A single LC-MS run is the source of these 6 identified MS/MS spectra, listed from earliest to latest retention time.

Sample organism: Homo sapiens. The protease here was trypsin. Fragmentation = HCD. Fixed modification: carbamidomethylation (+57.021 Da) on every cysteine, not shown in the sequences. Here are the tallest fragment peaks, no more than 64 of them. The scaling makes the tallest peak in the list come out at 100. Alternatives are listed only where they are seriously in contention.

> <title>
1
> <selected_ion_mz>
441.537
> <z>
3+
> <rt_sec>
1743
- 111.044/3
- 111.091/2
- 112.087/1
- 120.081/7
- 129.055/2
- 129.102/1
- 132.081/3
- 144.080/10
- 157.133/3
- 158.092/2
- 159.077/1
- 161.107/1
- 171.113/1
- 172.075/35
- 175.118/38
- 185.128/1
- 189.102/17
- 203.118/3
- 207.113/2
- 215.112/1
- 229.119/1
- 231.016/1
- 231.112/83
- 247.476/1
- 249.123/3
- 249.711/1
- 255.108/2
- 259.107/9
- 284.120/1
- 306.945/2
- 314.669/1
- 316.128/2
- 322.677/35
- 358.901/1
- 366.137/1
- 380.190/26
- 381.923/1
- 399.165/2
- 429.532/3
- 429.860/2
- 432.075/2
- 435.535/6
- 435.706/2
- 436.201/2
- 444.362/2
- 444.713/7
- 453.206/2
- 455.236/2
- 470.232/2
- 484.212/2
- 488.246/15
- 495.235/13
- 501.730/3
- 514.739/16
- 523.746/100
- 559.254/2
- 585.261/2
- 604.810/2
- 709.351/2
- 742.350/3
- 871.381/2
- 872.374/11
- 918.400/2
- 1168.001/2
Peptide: (ac)-SFGTEDRPTDR
Confidence: 99%
Not ruled out: -
Identified fragments:
175.12  y1
488.25  y4
322.68  y5^2
380.19  y6^2
444.71  y7^2
495.24  y8^2
523.75  y9^2
158.09  y1-NH3
470.23  y4-H2O
742.35  y6-NH3
871.38  y7-NH3
435.71  y7-H2O^2
436.20  y7-NH3^2
514.74  y9-H2O^2
259.11  b2-H2O
316.13  b3-H2O
249.12  a2
435.54  prec-H2O^3
159.08  int GT
112.09  immonium R-NH3
120.08  immonium F

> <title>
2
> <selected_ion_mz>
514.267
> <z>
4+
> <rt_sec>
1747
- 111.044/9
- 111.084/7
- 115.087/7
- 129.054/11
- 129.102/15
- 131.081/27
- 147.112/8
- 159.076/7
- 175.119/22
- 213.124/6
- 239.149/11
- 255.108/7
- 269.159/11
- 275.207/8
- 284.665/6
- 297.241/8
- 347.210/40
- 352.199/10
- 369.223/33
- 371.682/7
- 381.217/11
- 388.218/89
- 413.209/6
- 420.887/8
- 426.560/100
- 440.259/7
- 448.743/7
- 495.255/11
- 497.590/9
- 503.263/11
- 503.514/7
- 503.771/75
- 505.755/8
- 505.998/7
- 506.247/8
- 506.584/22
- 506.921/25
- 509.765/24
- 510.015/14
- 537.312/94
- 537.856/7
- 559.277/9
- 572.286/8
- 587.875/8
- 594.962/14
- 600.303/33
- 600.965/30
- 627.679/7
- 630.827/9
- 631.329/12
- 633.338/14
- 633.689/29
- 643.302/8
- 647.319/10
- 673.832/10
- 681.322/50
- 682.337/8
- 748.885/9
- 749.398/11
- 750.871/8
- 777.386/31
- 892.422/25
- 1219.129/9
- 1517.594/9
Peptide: VRSFGTEDRPTDRPAPPR
Confidence: 99%
Not ruled out: -
Identified fragments:
175.12  y1
369.22  y3
440.26  y4
537.31  y5
269.16  y5^2
347.21  y6^2
503.77  y9^2
388.22  y10^3
426.56  y11^3
503.26  y13^3
600.30  y16^3
777.39  b7
892.42  b8
681.32  b12^2
506.58  b13^3
594.96  b16^3
352.20  y3-NH3
495.26  y9-NH3^2
630.83  y11-NH3^2
239.15  b2-NH3
509.77  prec-H2O^4
510.02  prec-NH3^4
131.08  int GT-CO
159.08  int GT
506.92  b13^3+i
631.33  y11-NH3^2+i

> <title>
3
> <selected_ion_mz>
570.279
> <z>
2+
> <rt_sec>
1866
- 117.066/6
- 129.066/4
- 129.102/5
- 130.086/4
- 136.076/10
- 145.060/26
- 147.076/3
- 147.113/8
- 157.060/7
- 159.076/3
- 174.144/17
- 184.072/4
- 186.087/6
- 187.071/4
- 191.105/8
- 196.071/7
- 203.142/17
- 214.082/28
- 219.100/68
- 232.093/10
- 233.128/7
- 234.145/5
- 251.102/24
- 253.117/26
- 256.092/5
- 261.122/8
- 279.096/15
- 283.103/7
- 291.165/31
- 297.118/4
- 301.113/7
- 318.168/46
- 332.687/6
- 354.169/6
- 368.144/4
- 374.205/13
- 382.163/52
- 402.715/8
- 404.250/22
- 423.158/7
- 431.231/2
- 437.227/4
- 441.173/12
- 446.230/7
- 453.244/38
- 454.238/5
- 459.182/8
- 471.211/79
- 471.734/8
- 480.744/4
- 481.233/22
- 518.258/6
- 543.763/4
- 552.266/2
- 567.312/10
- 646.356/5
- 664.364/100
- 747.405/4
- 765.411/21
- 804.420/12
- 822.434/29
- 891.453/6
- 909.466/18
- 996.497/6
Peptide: (ac)-MSGGTPYIGSK
Confidence: 85%
Not ruled out: -
Identified fragments:
147.11  y1
234.15  y2
291.17  y3
404.25  y4
567.31  y5
664.36  y6
332.69  y6^2
765.41  y7
822.43  y8
129.10  y1-H2O
130.09  y1-NH3
646.36  y6-H2O
747.41  y7-H2O
374.21  y7-H2O^2
804.42  y8-H2O
402.72  y8-H2O^2
431.23  y9-H2O^2
518.26  int PYIGS
136.08  immonium Y

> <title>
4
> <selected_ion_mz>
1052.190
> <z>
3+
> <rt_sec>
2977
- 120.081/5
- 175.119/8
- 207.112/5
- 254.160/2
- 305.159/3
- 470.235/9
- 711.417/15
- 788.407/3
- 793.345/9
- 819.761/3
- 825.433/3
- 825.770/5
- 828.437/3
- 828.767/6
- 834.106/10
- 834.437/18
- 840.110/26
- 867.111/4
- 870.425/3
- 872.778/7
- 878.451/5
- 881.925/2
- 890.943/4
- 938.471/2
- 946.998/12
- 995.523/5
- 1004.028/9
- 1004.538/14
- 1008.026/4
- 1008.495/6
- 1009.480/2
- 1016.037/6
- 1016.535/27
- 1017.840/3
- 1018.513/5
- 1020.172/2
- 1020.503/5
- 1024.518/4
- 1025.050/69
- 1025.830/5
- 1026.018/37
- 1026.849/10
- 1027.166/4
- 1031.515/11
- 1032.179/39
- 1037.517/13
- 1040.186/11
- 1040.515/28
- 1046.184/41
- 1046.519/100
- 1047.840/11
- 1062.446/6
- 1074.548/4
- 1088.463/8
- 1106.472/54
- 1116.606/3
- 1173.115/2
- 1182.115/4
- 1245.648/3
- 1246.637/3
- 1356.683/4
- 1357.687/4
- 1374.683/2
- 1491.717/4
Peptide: SFGTEDRPTDRPAPPREEIYEYIIFR
Confidence: 90%
Not ruled out: -
Identified fragments:
175.12  y1
711.42  y5
1116.61  y8
1245.65  y9
1374.68  y10
947.00  y15^2
1025.05  y16^2
793.35  b7
1106.47  b10
890.94  b16^2
305.16  y2-NH3
1356.68  y10-H2O
1016.04  y16-H2O^2
1016.54  y16-NH3^2
1088.46  b10-H2O
881.93  b16-H2O^2
207.11  a2
1046.18  prec-H2O^3
1046.52  prec-NH3^3
254.16  int RP
470.24  int DRPT
120.08  immonium F
1357.69  y10-H2O+i

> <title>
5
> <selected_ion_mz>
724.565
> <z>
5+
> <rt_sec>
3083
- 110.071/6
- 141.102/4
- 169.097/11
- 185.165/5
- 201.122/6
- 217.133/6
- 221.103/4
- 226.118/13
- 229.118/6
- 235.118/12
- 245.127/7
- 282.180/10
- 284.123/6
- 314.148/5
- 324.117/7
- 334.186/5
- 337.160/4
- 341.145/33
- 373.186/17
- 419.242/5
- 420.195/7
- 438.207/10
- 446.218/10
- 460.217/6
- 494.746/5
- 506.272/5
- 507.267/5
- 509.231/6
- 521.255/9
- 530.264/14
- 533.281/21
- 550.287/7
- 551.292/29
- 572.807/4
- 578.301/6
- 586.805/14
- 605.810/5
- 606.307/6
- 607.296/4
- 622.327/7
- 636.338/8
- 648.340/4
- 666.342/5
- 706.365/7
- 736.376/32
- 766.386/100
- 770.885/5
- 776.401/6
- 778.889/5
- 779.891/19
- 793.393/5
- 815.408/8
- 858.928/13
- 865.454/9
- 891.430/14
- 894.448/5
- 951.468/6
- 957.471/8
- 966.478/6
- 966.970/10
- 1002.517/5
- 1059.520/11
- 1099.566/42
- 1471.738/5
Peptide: AQHTLPQDPAIVQ(deam)SSLGSASASPFQPHVPYSPFR
Confidence: 85%
Not ruled out: AQHTLPQDPAIVQSSLGSASASPFQPHVPYSPFR as its M+1 isotope, 15%
A deamidated peptide is hard to tell from a heavier isotope of the unmodified one.
Identified fragments (first sequence):
419.24  y3
506.27  y4
766.39  y6
865.45  y7
1002.52  y8
1099.57  y9
550.29  y9^2
1471.74  y12
736.38  y12^2
779.89  y13^2
815.41  y14^2
858.93  y15^2
894.45  y16^2
966.48  y18^2
337.16  b3
438.21  b4
551.29  b5
648.34  b6
776.40  b7
891.43  b8
446.22  b8^2
494.75  b9^2
1059.52  b10
530.26  b10^2
586.81  b11^2
636.34  b12^2
245.13  y4-NH3^2
605.81  y10-NH3^2
770.89  y13-H2O^2
957.47  y18-H2O^2
420.20  b4-H2O
533.28  b5-H2O
521.26  b10-H2O^2
778.89  b15-H2O^2
141.10  int PA-CO
169.10  int PA
201.12  int SL
226.12  int PQ
229.12  int VQ(deam)
235.12  int PH
282.18  int PAI
284.12  int DPA
334.19  int PHV
341.15  int PQD
373.19  int PFQ
460.22  int SPFQ
509.23  int PQDPA
607.30  int PFQPH
706.37  int PFQPHV
110.07  immonium H
606.31  y10-NH3^2+i

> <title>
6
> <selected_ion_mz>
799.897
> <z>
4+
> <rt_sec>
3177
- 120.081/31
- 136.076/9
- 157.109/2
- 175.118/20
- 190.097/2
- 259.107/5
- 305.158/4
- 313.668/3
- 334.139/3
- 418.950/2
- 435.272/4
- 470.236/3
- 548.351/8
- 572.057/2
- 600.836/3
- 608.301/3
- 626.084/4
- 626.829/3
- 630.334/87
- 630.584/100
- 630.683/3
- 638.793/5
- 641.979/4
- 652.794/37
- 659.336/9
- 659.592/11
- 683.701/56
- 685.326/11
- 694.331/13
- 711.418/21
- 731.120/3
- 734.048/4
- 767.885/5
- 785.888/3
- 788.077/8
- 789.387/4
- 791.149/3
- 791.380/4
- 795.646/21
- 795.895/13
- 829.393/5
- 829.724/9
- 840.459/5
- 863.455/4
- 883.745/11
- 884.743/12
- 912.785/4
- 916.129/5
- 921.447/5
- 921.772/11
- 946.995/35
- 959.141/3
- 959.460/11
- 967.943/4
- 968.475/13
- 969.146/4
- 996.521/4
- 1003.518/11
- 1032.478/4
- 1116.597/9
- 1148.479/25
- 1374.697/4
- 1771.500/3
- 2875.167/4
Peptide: (ac)-SFGTEDRPTDRPAPPREEIYEYIIFR
Confidence: 99%
Not ruled out: -
Identified fragments:
175.12  y1
435.27  y3
548.35  y4
711.42  y5
840.46  y6
1003.52  y7
1116.60  y8
1374.70  y10
947.00  y15^2
683.70  y16^3
788.08  y19^3
334.14  b3
1148.48  b10
652.79  b11^2
608.30  b16^3
694.33  b18^3
829.39  b21^3
883.75  b22^3
921.45  b23^3
959.14  b24^3
157.11  y1-H2O
305.16  y2-NH3
259.11  b2-H2O
967.94  b17-NH3^2
1032.48  b18-NH3^2
795.65  prec-NH3^4
470.24  int DRPT
120.08  immonium F
136.08  immonium Y
795.90  prec-NH3^4+i
829.72  b21^3+i